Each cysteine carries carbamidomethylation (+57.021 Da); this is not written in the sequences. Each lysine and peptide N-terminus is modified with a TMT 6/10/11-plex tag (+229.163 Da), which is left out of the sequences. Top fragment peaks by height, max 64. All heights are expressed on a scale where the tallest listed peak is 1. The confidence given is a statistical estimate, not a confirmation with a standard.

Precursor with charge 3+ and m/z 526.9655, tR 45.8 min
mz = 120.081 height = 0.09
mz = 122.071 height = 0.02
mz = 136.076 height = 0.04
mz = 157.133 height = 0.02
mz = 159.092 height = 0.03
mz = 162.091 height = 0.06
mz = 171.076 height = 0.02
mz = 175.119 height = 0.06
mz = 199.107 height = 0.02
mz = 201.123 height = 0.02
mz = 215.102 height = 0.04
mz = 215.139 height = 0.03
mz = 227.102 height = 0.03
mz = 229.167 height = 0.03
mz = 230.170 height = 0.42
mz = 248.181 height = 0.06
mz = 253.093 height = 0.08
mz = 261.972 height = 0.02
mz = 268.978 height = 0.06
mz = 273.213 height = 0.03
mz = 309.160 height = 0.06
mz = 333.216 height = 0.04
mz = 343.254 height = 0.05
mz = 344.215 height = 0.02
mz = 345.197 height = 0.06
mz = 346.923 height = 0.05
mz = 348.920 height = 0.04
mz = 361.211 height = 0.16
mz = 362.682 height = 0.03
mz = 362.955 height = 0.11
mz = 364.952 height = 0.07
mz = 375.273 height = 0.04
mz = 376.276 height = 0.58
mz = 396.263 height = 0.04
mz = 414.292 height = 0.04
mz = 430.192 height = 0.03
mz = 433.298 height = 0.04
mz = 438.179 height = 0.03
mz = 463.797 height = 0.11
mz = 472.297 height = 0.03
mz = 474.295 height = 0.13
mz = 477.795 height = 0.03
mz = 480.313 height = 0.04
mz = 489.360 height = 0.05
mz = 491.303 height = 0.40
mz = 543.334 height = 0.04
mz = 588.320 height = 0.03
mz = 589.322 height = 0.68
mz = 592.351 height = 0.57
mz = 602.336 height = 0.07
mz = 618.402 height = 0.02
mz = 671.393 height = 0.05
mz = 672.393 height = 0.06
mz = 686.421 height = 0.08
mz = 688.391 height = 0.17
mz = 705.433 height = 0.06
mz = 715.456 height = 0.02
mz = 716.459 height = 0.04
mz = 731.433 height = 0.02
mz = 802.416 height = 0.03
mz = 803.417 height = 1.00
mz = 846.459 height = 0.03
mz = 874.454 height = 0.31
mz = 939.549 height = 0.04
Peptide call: MIDVDALTDK (prob. 99%)
Modified residues: only the fixed ones; Chemical formula: C63[13C]8H121N13[15N]2O22S; Mass error: +0.4 ppm; Bonds covered: 9 of 9; From protein: Xaa-Pro aminopeptidase 1 (Xpnpep1, O54975); Taxon: Rattus norvegicus; Neutral mass: 1577.875 Da; Residues whose order the peaks leave open: none
Peak assignments:
mz = 120.081 height = 0.09 assignment = unknown
mz = 122.071 height = 0.02 assignment = unknown
mz = 136.076 height = 0.04 assignment = unknown
mz = 157.133 height = 0.02 assignment = unknown
mz = 159.092 height = 0.03 assignment = unknown
mz = 162.091 height = 0.06 assignment = unknown
mz = 171.076 height = 0.02 assignment = unknown
mz = 175.119 height = 0.06 assignment = unknown
mz = 199.107 height = 0.02 assignment = unknown
mz = 201.123 height = 0.02 assignment = unknown
mz = 215.102 height = 0.04 assignment = internal DV
mz = 215.139 height = 0.03 assignment = internal LT
mz = 227.102 height = 0.03 assignment = unknown
mz = 229.167 height = 0.03 assignment = unknown
mz = 230.170 height = 0.42 assignment = cleaved tag
mz = 248.181 height = 0.06 assignment = unknown
mz = 253.093 height = 0.08 assignment = unknown
mz = 261.972 height = 0.02 assignment = unknown
mz = 268.978 height = 0.06 assignment = unknown
mz = 273.213 height = 0.03 assignment = unknown
mz = 309.160 height = 0.06 assignment = unknown
mz = 333.216 height = 0.04 assignment = a(1)
mz = 343.254 height = 0.05 assignment = unknown
mz = 344.215 height = 0.02 assignment = y(4)-H2O^2
mz = 345.197 height = 0.06 assignment = unknown
mz = 346.923 height = 0.05 assignment = unknown
mz = 348.920 height = 0.04 assignment = unknown
mz = 361.211 height = 0.16 assignment = b(1)
mz = 362.682 height = 0.03 assignment = unknown
mz = 362.955 height = 0.11 assignment = unknown
mz = 364.952 height = 0.07 assignment = unknown
mz = 375.273 height = 0.04 assignment = unknown
mz = 376.276 height = 0.58 assignment = y(1)
mz = 396.263 height = 0.04 assignment = unknown
mz = 414.292 height = 0.04 assignment = unknown
mz = 430.192 height = 0.03 assignment = unknown
mz = 433.298 height = 0.04 assignment = unknown
mz = 438.179 height = 0.03 assignment = unknown
mz = 463.797 height = 0.11 assignment = unknown
mz = 472.297 height = 0.03 assignment = unknown
mz = 474.295 height = 0.13 assignment = b(2)
mz = 477.795 height = 0.03 assignment = unknown
mz = 480.313 height = 0.04 assignment = unknown
mz = 489.360 height = 0.05 assignment = unknown
mz = 491.303 height = 0.40 assignment = y(2)
mz = 543.334 height = 0.04 assignment = unknown
mz = 588.320 height = 0.03 assignment = unknown
mz = 589.322 height = 0.68 assignment = b(3)
mz = 592.351 height = 0.57 assignment = y(3)
mz = 602.336 height = 0.07 assignment = unknown
mz = 618.402 height = 0.02 assignment = unknown
mz = 671.393 height = 0.05 assignment = unknown
mz = 672.393 height = 0.06 assignment = unknown
mz = 686.421 height = 0.08 assignment = unknown
mz = 688.391 height = 0.17 assignment = b(4)
mz = 705.433 height = 0.06 assignment = y(4)
mz = 715.456 height = 0.02 assignment = unknown
mz = 716.459 height = 0.04 assignment = unknown
mz = 731.433 height = 0.02 assignment = unknown
mz = 802.416 height = 0.03 assignment = unknown
mz = 803.417 height = 1.00 assignment = b(5)
mz = 846.459 height = 0.03 assignment = a(6)
mz = 874.454 height = 0.31 assignment = b(6)
mz = 939.549 height = 0.04 assignment = unknown

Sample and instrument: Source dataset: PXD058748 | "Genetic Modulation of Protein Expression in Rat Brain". The sample originates from Rattus norvegicus. Conditions of this sample: material: whole brain. The digestion used trypsin. Run on Orbitrap Fusion, fragmented with HCD.